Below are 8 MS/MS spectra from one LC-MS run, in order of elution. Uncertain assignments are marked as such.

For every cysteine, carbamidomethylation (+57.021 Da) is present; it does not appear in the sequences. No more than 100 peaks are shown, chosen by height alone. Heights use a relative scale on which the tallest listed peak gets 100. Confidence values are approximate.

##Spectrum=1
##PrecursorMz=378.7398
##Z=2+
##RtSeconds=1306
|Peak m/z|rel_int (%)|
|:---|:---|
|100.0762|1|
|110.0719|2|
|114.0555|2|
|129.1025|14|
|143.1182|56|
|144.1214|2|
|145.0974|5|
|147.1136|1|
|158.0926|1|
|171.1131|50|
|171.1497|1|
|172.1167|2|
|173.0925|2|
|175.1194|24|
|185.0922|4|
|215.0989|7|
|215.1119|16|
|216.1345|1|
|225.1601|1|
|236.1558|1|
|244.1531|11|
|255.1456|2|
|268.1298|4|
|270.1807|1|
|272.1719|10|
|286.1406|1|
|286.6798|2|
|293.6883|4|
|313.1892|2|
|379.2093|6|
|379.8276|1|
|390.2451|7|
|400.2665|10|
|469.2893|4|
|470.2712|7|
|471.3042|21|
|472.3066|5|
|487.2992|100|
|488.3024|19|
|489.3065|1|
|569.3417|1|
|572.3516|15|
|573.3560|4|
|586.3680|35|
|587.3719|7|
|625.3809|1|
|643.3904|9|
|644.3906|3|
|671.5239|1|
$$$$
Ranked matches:
1. IGVSKPR | 55%
2. AVVPSKR | 40%
The evidence is split between these peptides.
Annotation, assuming the first: 175.12 [y1]; 272.17 [y2]; 400.27 [y3]; 487.30 [y4]; 244.15 [y4(2+)]; 586.37 [y5]; 293.69 [y5(2+)]; 643.39 [y6]; 171.11 [b2]; 270.18 [b3]; 158.09 [y1-NH3]; 255.15 [y2-NH3]; 469.29 [y4-H2O]; 470.27 [y4-NH3]; 569.34 [y5-NH3]; 625.38 [y6-H2O]; 313.19 [y6-H2O(2+)]; 143.12 [a2]; 216.13 [int SK]; 144.12 [a2 iso1]; 172.12 [b2 iso1]; 488.30 [y4 iso1]; 489.31 [y4 iso2]; 587.37 [y5 iso1]; 644.39 [y6 iso1]

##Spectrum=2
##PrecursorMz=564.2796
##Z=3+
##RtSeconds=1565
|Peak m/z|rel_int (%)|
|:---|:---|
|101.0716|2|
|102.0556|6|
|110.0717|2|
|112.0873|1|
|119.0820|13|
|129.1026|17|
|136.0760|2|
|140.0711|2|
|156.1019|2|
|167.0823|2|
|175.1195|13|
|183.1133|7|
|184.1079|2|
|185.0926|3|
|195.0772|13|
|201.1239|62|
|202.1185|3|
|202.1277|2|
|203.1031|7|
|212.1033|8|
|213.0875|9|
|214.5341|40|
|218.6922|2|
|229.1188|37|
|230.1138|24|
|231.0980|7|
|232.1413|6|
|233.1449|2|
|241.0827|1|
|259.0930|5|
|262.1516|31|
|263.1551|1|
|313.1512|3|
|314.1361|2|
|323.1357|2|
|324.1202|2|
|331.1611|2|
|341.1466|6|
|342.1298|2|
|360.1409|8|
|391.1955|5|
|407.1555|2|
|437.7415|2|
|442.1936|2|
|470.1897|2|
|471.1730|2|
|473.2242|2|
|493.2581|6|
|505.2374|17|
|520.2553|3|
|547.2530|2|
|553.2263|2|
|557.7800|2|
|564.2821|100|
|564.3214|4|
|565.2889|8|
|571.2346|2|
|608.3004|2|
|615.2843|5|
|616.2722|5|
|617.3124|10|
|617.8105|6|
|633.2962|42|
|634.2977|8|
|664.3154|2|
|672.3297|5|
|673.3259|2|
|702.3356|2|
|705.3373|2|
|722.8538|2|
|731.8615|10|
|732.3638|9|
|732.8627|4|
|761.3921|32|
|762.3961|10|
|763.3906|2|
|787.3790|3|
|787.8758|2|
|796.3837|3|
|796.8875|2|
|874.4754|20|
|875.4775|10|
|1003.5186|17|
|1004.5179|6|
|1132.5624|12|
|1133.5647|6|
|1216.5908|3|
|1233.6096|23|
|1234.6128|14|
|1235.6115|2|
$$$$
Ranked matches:
1. VETQTEELKQNESR | 99%
Chemical formula: C68H115N21O29; Calculated mass: 1689.8170 Da; Precursor mass error: +0.0 ppm; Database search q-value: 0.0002; Source protein: Nipped-B-like protein (NIPBL, Q6KC79); Position in protein: 644-657
Annotation: 175.12 [y1]; 262.15 [y2]; 391.20 [y3]; 505.24 [y4]; 633.30 [y5]; 761.39 [y6]; 874.48 [y7]; 437.74 [y7(2+)]; 1003.52 [y8]; 1132.56 [y9]; 1233.61 [y10]; 617.31 [y10(2+)]; 731.86 [y12(2+)]; 796.38 [y13(2+)]; 229.12 [b2]; 615.28 [y5-H2O]; 616.27 [y5-NH3]; 493.26 [y8-H2O(2+)]; 557.78 [y9-H2O(2+)]; 1216.59 [y10-NH3]; 608.30 [y10-H2O(2+)]; 672.33 [y11-H2O(2+)]; 722.85 [y12-H2O(2+)]; 787.38 [y13-H2O(2+)]; 201.12 [a2]; 564.28 [parent(3+)]; 202.12 [int TQ-CO]; 203.10 [int ET-CO]; 212.10 [int TQ-H2O]; 213.09 [int ET-H2O]; 230.11 [int TQ]; 231.10 [int ET]; 241.08 [int EE-H2O]; 259.09 [int EE]; 313.15 [int TQT-H2O]; 331.16 [int TQT]; 342.13 [int TEE-H2O]; 360.14 [int TEE]; 473.22 [int TEEL]; 101.07 [Q immonium]; 102.06 [E immonium]; 112.09 [R-NH3 immonium]; 202.13 [a2 iso1]; 263.16 [y2 iso1]; 617.81 [y10(2+) iso1]; 634.30 [y5 iso1]; 732.36 [y12(2+) iso1]; 732.86 [y12(2+) iso2]; 762.40 [y6 iso1]; 787.88 [y13-H2O(2+) iso1]; 796.89 [y13(2+) iso1]; 875.48 [y7 iso1]; 1004.52 [y8 iso1]; 1133.56 [y9 iso1]; 1234.61 [y10 iso1]; 1235.61 [y10 iso2]

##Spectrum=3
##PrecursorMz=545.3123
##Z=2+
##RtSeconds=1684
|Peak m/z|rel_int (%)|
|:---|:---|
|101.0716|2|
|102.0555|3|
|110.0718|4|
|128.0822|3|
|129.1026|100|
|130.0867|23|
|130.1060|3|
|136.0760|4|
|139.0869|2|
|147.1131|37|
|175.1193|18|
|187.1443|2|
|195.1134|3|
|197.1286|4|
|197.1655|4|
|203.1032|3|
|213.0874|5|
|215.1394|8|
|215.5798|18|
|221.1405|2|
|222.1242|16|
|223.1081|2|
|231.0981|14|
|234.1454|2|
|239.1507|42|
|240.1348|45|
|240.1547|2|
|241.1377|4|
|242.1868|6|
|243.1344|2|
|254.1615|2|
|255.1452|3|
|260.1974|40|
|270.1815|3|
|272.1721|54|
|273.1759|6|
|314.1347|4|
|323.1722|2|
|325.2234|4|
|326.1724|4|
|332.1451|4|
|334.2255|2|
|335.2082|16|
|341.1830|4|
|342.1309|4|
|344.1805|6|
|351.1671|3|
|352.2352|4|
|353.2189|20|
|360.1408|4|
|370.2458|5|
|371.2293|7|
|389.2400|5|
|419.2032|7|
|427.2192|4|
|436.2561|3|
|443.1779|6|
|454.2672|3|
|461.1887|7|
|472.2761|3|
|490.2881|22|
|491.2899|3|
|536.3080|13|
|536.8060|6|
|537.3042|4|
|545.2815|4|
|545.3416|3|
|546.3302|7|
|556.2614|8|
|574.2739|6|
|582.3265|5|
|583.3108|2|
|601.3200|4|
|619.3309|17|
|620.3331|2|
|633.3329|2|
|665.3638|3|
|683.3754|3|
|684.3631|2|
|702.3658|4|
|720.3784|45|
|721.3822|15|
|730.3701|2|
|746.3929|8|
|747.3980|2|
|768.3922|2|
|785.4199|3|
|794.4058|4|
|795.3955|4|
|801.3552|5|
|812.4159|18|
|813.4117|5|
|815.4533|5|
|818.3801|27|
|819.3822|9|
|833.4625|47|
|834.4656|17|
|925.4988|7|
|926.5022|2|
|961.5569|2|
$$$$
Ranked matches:
1. QKLTETELK | 99%
Chemical formula: C47H84N12O17; Calculated mass: 1088.6077 Da; Precursor mass error: +2.1 ppm; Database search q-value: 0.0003
Annotation: 147.11 [y1]; 260.20 [y2]; 389.24 [y3]; 490.29 [y4]; 619.33 [y5]; 720.38 [y6]; 833.46 [y7]; 961.56 [y8]; 370.25 [b3]; 129.10 [y1-H2O]; 130.09 [y1-NH3]; 242.19 [y2-H2O]; 371.23 [y3-H2O]; 472.28 [y4-H2O]; 601.32 [y5-H2O]; 702.37 [y6-H2O]; 815.45 [y7-H2O]; 239.15 [b2-H2O]; 240.13 [b2-NH3]; 352.24 [b3-H2O]; 353.22 [b3-NH3]; 454.27 [b4-NH3]; 582.33 [b5-H2O]; 583.31 [b5-NH3]; 683.38 [b6-H2O]; 684.36 [b6-NH3]; 812.42 [b7-H2O]; 925.50 [b8-H2O]; 101.07 [a1]; 536.31 [parent-H2O(2+)]; 187.14 [int LT-CO]; 197.13 [int LT-H2O]; 203.10 [int TE-CO]; 213.09 [int TE-H2O]; 215.14 [int LT]; 231.10 [int TE]; 243.13 [int EL]; 314.13 [int TET-H2O]; 326.17 [int LTE-H2O]; 332.15 [int TET]; 342.13 [int ETE-H2O]; 344.18 [int LTE]; 360.14 [int ETE]; 461.19 [int TETE]; 102.06 [E immonium]; 130.11 [y1-H2O iso1]; 240.15 [b2-H2O iso1]; 241.14 [b2-NH3 iso1]; 491.29 [y4 iso1]; 536.81 [parent-H2O(2+) iso1]; 537.30 [parent-H2O(2+) iso2]; 620.33 [y5 iso1]; 721.38 [y6 iso1]; 834.47 [y7 iso1]; 926.50 [b8-H2O iso1]

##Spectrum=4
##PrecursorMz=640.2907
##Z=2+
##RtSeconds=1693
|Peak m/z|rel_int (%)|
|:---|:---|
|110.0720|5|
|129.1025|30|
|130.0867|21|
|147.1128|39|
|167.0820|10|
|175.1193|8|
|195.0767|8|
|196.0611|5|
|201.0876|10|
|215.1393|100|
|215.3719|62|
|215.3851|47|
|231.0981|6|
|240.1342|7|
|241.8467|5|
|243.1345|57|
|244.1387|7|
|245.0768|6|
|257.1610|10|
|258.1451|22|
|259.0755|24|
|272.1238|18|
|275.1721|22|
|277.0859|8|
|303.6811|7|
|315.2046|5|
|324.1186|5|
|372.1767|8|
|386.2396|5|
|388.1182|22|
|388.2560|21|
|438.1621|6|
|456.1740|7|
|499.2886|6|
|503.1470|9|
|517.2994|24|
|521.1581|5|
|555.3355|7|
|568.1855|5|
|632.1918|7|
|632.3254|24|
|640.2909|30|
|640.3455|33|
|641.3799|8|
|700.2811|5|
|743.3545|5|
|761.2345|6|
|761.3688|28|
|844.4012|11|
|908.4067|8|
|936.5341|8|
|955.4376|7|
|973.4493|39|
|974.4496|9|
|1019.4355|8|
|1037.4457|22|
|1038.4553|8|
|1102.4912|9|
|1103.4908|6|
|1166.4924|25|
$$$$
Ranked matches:
1. IEEM(+15.99)EDELQK | 99%
Chemical formula: C52H86N12O23S; Calculated mass: 1278.5649 Da; Precursor mass error: +1.5 ppm; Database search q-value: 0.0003; Source protein: Transport and Golgi organization protein 1 homolog (MIA3, Q5JRA6); Position in protein: 1573-1582
Annotation: 147.11 [y1]; 275.17 [y2]; 388.26 [y3]; 517.30 [y4]; 632.33 [y5]; 761.37 [y6]; 908.41 [y7]; 1037.45 [y8]; 1166.49 [y9]; 243.13 [b2]; 372.18 [b3]; 129.10 [y1-H2O]; 130.09 [y1-NH3]; 257.16 [y2-H2O]; 258.15 [y2-NH3]; 499.29 [y4-H2O]; 743.35 [y6-H2O]; 844.40 [y7-CH4SO]; 973.45 [y8-CH4SO]; 1019.44 [y8-H2O]; 1102.49 [y9-CH4SO]; 215.14 [a2]; 640.29 [parent(2+)]; 245.08 [int ED]; 259.08 [int EM(+15.99)-H2O]; 277.09 [int EM(+15.99)]; 521.16 [int EM(+15.99)ED]; 244.14 [b2 iso1]; 974.45 [y8-CH4SO iso1]; 1038.46 [y8 iso1]; 1103.49 [y9-CH4SO iso1]

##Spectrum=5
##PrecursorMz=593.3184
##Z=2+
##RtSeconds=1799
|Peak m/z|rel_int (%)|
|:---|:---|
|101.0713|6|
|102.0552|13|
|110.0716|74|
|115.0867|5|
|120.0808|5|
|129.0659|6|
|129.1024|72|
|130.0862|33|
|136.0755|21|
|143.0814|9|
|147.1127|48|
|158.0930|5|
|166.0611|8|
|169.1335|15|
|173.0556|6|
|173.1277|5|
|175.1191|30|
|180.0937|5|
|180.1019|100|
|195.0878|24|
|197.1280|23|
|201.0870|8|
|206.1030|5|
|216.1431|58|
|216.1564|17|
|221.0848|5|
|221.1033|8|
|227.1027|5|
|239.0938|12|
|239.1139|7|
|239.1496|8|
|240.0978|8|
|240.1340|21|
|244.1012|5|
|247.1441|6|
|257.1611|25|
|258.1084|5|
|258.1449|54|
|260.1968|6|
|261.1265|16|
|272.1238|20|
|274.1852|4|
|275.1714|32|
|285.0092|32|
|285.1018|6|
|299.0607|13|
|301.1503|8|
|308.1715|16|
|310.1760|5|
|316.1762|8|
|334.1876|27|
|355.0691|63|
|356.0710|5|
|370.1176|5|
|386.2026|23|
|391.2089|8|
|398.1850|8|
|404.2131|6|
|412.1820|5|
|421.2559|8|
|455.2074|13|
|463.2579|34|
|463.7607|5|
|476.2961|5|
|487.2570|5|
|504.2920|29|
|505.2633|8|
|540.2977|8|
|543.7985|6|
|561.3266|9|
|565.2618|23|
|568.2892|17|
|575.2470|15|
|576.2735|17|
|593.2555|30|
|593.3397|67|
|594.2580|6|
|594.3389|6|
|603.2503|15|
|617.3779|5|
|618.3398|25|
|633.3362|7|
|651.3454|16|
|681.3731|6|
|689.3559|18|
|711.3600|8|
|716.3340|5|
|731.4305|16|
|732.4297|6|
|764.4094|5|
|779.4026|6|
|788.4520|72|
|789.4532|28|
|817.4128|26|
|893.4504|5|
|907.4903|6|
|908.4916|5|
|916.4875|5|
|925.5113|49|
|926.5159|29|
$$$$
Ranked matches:
1. LM(+15.99)HGILTEQK | 99%
Chemical formula: C51H88N14O16S; Calculated mass: 1184.6223 Da; Precursor mass error: -0.1 ppm; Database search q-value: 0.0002; Source protein: Estradiol 17-beta-dehydrogenase 11 (HSD17B11, Q8NBQ5); Position in protein: 246-255
Annotation: 147.11 [y1]; 275.17 [y2]; 404.21 [y3]; 505.26 [y4]; 618.34 [y5]; 731.43 [y6]; 788.45 [y7]; 925.51 [y8]; 463.26 [y8(2+)]; 261.13 [b2]; 398.19 [b3]; 455.21 [b4]; 568.29 [b5]; 681.37 [b6]; 129.10 [y1-H2O]; 130.09 [y1-NH3]; 257.16 [y2-H2O]; 258.14 [y2-NH3]; 386.20 [y3-H2O]; 907.49 [y8-H2O]; 197.13 [b2-CH4SO]; 334.19 [b3-CH4SO]; 391.21 [b4-CH4SO]; 504.29 [b5-CH4SO]; 617.38 [b6-CH4SO]; 764.41 [b7-H2O]; 893.45 [b8-H2O]; 540.30 [a5]; 308.17 [int HGI]; 421.26 [int HGIL]; 101.07 [Q immonium]; 102.06 [E immonium]; 110.07 [H immonium]; 463.76 [y8(2+) iso1]; 732.43 [y6 iso1]; 789.45 [y7 iso1]; 908.49 [y8-H2O iso1]; 926.52 [y8 iso1]

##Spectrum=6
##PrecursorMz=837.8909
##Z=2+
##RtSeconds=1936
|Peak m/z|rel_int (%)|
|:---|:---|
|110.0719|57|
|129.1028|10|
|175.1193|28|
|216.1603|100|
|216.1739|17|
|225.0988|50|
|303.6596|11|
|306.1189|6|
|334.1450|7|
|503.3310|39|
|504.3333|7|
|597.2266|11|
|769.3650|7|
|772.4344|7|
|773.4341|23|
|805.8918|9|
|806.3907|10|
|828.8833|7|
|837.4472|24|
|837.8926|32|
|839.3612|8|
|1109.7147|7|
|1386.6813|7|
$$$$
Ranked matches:
1. HSEQDELM(+15.99)ADISKR | 90%
Chemical formula: C67H111N21O27S; Calculated mass: 1673.7679 Da; Precursor mass error: -0.4 ppm; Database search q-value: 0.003; Source protein: Melanoma inhibitory activity protein 2 (MIA2, Q96PC5); Position in protein: 767-780
Annotation: 175.12 [y1]; 503.33 [y4]; 769.37 [y13(2+)]; 225.10 [b2]; 597.23 [b5]; 772.43 [y7-CH4SO]; 1386.68 [y12-CH4SO]; 805.89 [parent-CH4SO(2+)]; 828.88 [parent-H2O(2+)]; 837.89 [parent(2+)]; 110.07 [H immonium]; 504.33 [y4 iso1]; 806.39 [parent-CH4SO(2+) iso1]

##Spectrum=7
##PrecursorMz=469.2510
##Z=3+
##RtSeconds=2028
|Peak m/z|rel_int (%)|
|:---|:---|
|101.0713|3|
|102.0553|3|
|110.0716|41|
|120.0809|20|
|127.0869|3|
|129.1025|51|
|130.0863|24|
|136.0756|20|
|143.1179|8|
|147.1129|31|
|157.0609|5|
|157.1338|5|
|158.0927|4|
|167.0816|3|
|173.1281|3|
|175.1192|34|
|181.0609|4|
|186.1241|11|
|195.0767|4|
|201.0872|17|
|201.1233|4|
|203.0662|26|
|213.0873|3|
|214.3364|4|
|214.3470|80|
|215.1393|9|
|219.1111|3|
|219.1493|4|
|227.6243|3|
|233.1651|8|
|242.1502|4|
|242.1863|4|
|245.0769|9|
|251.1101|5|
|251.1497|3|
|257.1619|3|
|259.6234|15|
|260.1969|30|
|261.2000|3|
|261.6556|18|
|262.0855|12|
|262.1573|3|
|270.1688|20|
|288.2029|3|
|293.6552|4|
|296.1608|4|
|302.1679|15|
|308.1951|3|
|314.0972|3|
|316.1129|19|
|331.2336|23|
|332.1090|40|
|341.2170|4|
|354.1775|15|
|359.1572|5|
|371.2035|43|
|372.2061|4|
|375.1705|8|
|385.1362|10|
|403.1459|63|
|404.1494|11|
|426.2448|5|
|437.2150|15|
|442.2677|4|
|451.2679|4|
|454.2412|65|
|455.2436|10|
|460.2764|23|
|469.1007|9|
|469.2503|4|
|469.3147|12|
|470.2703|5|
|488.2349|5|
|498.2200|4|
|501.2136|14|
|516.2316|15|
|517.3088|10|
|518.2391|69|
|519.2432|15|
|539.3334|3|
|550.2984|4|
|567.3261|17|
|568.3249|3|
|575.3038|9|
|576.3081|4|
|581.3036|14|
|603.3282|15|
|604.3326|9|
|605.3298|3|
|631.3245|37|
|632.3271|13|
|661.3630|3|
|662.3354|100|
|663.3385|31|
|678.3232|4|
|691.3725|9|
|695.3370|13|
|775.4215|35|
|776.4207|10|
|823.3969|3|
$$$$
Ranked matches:
1. KQNM(+15.99)ILSDEAIK | 99%
Chemical formula: C59H104N16O21S; Calculated mass: 1404.7283 Da; Precursor mass error: +2.1 ppm; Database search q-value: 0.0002; Source protein: Transport and Golgi organization protein 1 homolog (MIA3, Q5JRA6); Position in protein: 1253-1264
Annotation: 147.11 [y1]; 260.20 [y2]; 331.23 [y3]; 460.28 [y4]; 575.30 [y5]; 662.34 [y6]; 775.42 [y7]; 257.16 [b2]; 371.20 [b3]; 518.24 [b4]; 259.62 [b4(2+)]; 631.32 [b5]; 129.10 [y1-H2O]; 130.09 [y1-NH3]; 242.19 [y2-H2O]; 442.27 [y4-H2O]; 120.08 [b2-H2O(2+)]; 354.18 [b3-NH3]; 454.24 [b4-CH4SO]; 501.21 [b4-NH3]; 251.11 [b4-NH3(2+)]; 567.33 [b5-CH4SO]; 603.33 [a5]; 469.25 [parent(3+)]; 314.10 [int SDE-H2O]; 316.11 [int DEA]; 332.11 [int SDE]; 375.17 [int NM(+15.99)I]; 403.15 [int SDEA]; 101.07 [Q immonium]; 102.06 [E immonium]; 261.20 [y2 iso1]; 372.21 [b3 iso1]; 404.15 [int SDEA iso1]; 455.24 [b4-CH4SO iso1]; 519.24 [b4 iso1]; 568.32 [b5-CH4SO iso1]; 576.31 [y5 iso1]; 604.33 [a5 iso1]; 632.33 [b5 iso1]; 663.34 [y6 iso1]; 776.42 [y7 iso1]

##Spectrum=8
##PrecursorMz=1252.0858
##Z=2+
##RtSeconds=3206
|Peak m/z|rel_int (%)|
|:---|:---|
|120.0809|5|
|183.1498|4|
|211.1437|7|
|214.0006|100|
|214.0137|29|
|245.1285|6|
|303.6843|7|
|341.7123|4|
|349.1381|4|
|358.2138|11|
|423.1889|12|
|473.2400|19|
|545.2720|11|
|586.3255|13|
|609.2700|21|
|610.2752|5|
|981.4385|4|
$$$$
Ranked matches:
1. LPFLDSQTGVAQSNCYIWM(+15.99)EK | 90%
Chemical formula: C111H167N27O35S2; Calculated mass: 2502.1559 Da; Precursor mass error: +0.4 ppm; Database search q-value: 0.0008
Annotation: 423.19 [y3]; 609.27 [y4]; 211.14 [b2]; 358.21 [b3]; 586.33 [b5]; 545.27 [y4-CH4SO]; 183.15 [a2]; 473.24 [int PFLD]; 120.08 [F immonium]; 610.28 [y4 iso1]

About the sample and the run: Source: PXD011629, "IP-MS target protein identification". The sample: material: SDS-PAGE gel band of immunoprecipitate; treatment: immunoprecipitation with monoclonal antibody; extract: antibody pull-down, in-gel digest. Digestion protease: trypsin. Which fragmentation method? HCD.